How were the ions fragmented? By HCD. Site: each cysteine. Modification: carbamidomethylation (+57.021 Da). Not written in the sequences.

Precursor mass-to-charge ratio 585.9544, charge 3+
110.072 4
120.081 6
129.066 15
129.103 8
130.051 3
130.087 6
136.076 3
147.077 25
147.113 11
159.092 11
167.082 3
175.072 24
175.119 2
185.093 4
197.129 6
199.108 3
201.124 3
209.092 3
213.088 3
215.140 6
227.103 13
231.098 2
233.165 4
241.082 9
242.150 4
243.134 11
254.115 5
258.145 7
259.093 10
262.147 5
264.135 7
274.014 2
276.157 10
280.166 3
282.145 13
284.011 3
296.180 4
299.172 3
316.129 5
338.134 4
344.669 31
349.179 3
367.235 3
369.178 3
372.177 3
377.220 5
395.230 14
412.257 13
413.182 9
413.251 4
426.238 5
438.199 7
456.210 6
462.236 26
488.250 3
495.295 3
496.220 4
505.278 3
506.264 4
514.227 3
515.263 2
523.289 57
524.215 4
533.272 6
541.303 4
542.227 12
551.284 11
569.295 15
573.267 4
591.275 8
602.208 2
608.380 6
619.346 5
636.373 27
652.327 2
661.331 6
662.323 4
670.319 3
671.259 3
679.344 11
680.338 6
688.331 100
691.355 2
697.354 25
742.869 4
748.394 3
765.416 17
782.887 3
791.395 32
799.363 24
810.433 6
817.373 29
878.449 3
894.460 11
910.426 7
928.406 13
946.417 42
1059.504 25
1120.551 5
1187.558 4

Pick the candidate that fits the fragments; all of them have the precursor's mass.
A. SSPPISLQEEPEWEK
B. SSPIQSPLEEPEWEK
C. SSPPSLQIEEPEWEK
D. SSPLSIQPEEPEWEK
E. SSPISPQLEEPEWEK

Option C, SSPPSLQIEEPEWEK. Matching b and y ions: 15 for A, 14 for B, 18 for C, 12 for D and 16 for E.

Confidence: 0.99
Marked peaks:
688.33: y5
523.29: int(PPSLQ)
946.42: y7
791.40: y13^2
344.67: y5^2
817.37: y6
636.37: int(PPSLQI)
462.24: y3
697.35: b7
1059.50: y8
147.08: a2
799.36: y6-H2O
175.07: b2
569.30: b6
395.23: int(PPSL)
227.10: int(EP)
928.41: y7-H2O
282.15: int(SPP)
542.23: int(EPEW)
679.34: b7-H2O
243.13: int(IE)
147.11: y1
551.28: b6-H2O
159.09: W immonium
276.16: y2
259.09: int(EE)
413.18: int(PEW)
241.08: int(EE-H2O)
591.28: y4
129.10: y1-H2O
258.15: y2-H2O
264.14: int(SPP-H2O)
438.20: b5-H2O
456.21: b5
215.14: int(IE-CO)
810.43: b8
130.09: y1-NH3
426.24: int(PSLQ)
254.12: b3-H2O
316.13: int(EW)
541.30: a6
242.15: int(LQ)
742.87: y12^2
185.09: int(SP)
573.27: y4-H2O
1187.56: y9
670.32: y5-H2O
372.18: int(IEE)
209.09: int(EP-H2O)
199.11: int(EP-CO)
167.08: int(SP-H2O)
201.12: int(SL)
369.18: b4
782.89: y13-NH3^2
231.10: int(EE-CO)